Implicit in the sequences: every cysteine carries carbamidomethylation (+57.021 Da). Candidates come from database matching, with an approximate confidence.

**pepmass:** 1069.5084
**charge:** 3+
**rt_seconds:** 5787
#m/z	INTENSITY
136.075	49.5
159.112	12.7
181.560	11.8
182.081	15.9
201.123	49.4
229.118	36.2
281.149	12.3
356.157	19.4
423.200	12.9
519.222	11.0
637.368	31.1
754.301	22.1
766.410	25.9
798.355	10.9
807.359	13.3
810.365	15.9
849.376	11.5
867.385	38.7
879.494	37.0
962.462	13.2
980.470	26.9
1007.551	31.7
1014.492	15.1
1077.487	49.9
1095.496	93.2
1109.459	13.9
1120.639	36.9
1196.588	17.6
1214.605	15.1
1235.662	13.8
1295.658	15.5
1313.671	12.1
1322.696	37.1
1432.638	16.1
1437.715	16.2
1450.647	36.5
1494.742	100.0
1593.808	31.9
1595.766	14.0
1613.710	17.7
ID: EVISDEHGIDPSGNYVGDSDLQLERISVY (99%)
Chemical formula: C138H212N36O52; Calculated monoisotopic mass: 3205.5051 Da; Error: -0.5 ppm; Intensity explained: 86%; Bond coverage: 18 of 28; From protein: Tubulin beta-3 chain (TUBB3, Q13509); Residues: 22-50; Neutral mass: 3205.503 Da
Peak annotations: 136.075 [immonium Y] | 182.081 [y1+] | 201.123 [a2+] | 229.118 [b2+] | 281.149 [y2+] | 356.157 [internal-PSGN] | 423.200 [internal-HGID] | 519.222 [internal-PSGNY] | 637.368 [y5+] | 766.410 [y6+] | 798.355 [b15-H2O++] | 807.359 [b15++] | 810.365 [b7+] | 849.376 [b8-H2O+] | 867.385 [b8+] | 879.494 [y7+] | 962.462 [b9-H2O+] | 980.470 [b9+] | 1007.551 [y8+] | 1077.487 [b10-H2O+] | 1095.496 [b10+] | 1120.639 [y9+] | 1235.662 [y10+] | 1322.696 [y11+] | 1432.638 [b14-H2O+] | 1437.715 [y12+] | 1450.647 [b14+] | 1494.742 [y13+] | 1593.808 [y14+] | 1613.710 [b15+]

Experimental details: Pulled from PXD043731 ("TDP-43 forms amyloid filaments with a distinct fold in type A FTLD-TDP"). Material from Homo sapiens was analysed. Peptides were generated by digestion with chymotrypsin. The measurements used Orbitrap Eclipse as the mass spectrometer and HCD for fragmentation.